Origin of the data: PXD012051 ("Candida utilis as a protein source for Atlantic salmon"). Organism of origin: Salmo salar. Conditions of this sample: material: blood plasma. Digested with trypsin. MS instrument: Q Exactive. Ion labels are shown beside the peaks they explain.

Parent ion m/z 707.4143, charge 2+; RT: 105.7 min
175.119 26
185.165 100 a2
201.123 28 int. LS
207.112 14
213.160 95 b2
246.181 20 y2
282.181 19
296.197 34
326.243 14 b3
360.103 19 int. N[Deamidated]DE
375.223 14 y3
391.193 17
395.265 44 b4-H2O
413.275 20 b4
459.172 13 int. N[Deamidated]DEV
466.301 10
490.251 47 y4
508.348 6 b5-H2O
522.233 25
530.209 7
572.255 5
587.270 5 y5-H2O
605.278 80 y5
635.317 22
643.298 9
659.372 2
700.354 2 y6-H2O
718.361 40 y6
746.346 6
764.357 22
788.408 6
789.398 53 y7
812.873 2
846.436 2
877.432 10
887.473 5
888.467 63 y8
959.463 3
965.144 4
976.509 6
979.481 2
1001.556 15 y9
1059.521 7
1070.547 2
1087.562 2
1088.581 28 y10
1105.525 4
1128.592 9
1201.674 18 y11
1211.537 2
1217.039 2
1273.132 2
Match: LVLSIVALN[Deamidated]DEVK (99%)
Mods: deamidation on N9 | Precursor error: +1.0 ppm | Share of listed intensity explained: 72% | Bonds covered: 10 of 12 | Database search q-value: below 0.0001 | Measured neutral mass: 1412.814 Da | Order not shown by the fragments: L1-V2, V12-K13